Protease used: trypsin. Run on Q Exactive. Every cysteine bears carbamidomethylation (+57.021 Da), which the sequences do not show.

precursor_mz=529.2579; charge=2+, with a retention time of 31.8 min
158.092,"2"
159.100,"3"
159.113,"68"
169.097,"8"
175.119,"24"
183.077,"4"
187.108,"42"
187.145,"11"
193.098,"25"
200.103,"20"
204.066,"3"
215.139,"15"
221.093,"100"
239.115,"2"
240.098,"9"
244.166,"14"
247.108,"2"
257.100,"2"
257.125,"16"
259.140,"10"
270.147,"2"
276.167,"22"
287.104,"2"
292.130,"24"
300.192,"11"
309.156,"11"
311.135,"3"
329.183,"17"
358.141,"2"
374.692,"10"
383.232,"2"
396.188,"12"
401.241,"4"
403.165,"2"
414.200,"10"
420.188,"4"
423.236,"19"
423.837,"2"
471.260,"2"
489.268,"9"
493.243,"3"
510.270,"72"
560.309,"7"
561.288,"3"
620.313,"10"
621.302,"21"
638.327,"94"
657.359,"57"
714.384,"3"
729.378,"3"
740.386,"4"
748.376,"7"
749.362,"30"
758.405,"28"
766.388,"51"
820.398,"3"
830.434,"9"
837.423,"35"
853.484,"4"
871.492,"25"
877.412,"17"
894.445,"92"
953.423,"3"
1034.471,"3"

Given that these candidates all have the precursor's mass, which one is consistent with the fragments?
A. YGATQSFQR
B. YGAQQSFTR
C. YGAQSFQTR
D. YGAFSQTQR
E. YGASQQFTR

B

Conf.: 0.99
Marked peaks: {"158.092": "y1-NH3", "175.119": "y1", "193.098": "a2", "200.103": "int. AQ", "221.093": "b2", "257.125": "int. QQ", "259.140": "y2-NH3", "276.167": "y2", "292.130": "b3", "374.692": "y6-H2O(2+)", "403.165": "b4-NH3", "420.188": "b4", "423.236": "y3", "493.243": "y4-NH3", "510.270": "y4", "620.313": "y5-H2O", "621.302": "y5-NH3", "638.327": "y5", "748.376": "y6-H2O", "749.362": "y6-NH3", "766.388": "y6", "820.398": "y7-NH3", "837.423": "y7", "877.412": "y8-NH3", "894.445": "y8"}